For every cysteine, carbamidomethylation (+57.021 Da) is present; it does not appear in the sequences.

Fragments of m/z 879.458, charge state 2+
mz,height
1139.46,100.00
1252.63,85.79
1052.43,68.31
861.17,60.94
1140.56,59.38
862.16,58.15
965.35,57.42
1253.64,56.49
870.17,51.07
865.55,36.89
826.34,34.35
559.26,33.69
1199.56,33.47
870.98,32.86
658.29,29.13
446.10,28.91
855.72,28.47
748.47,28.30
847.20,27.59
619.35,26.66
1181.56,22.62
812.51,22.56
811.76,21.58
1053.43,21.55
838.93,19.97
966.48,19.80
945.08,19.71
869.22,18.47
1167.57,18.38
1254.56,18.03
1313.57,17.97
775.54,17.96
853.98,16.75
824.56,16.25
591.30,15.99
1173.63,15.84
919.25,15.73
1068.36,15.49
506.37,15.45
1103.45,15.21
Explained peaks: y(4) = 446.10, b(5) = 506.37, y(5) = 559.26, a(6) = 591.30, b(6) = 619.35, y(6) = 658.29, y(15)^2 = 748.47, p-H2O^2 = 870.17, y(9) = 965.35, y(9)+i = 966.48, y(10) = 1052.43, y(10)+i = 1053.43, y(11) = 1139.46, y(11)+i = 1140.56, b(12)-H2O = 1181.56, b(12) = 1199.56, y(12) = 1252.63, y(12)+i = 1253.64
Interpretation: VYSGVLSSGSYVLNANK
How sure: 99%
Mods: none
Formula: C78H124N20O26
Theoretical neutral mass: 1756.8996 Da
Bond coverage: 8 of 16
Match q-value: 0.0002
Residues the ladder does not order: V1-Y2, S3-V5, G9-Y11, N14-K17

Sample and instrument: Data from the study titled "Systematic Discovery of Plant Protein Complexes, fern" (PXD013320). Material from Ceratopteris richardii was analysed. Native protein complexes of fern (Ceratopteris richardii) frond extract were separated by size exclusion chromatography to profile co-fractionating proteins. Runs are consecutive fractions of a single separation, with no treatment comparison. Conditions of this sample: run type: fraction series; material: frond extract; extract: native extract, size exclusion chromatography. The enzyme used for digestion was trypsin. Instrument | Orbitrap Fusion. Fragment m/z values are accurate only to about 0.5.